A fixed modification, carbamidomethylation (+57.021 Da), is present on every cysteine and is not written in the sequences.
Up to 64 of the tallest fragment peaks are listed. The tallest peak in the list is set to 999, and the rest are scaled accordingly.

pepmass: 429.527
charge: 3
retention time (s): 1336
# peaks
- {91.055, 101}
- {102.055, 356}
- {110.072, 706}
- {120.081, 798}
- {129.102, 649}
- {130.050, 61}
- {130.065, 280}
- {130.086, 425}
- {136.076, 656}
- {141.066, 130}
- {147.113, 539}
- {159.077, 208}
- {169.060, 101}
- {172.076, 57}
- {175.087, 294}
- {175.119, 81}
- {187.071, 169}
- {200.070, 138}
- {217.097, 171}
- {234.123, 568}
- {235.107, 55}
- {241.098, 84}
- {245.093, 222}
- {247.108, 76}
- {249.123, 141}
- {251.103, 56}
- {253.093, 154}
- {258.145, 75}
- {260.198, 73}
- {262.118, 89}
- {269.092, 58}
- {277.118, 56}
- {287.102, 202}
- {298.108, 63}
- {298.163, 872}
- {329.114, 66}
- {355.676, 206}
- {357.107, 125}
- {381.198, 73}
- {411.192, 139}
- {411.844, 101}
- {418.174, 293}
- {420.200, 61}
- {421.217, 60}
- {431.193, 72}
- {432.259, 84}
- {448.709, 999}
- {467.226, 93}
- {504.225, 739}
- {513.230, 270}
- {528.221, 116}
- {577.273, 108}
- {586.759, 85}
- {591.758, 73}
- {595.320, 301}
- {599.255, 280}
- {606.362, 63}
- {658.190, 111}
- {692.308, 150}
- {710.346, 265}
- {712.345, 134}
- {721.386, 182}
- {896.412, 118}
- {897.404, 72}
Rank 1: NFEGEDYREK
Estimated probability: 99%
Modified residues: none | Theoretical neutral mass: 1285.5575 Da | Share of listed intensity explained: 65% | Bonds covered: 8 of 9 | Residues the ladder does not order: R8-E9
Peak labels:
147.113: y1
432.259: y3
595.320: y4
298.163: y4^2+
710.346: y5
355.676: y5^2+
420.200: y6^2+
896.412: y7
448.709: y7^2+
513.230: y8^2+
586.759: y9^2+
262.118: b2
129.102: y1-18
130.086: y1-17
258.145: y2-18
411.192: y6-18^2+
504.225: y8-18^2+
245.093: b2-17
234.123: a2
159.077: int(EG-28)
169.060: int(EG-18)
187.071: int(EG)
249.123: int(FE-28)
277.118: int(FE)
102.055: immonium E
120.081: immonium F
136.076: immonium Y

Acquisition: This one is from Homo sapiens. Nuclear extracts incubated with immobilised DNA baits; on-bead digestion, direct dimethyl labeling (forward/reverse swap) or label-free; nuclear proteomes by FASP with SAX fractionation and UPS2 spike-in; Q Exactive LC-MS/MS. Experimental condition: material: peripheral blood mononuclear cell nuclear extract; treatment: none (nuclear proteome); extract: nuclear extract, FASP digest; method: label-free, SAX fractionation; fraction: SAX pH 6. Fragment ions were generated by HCD.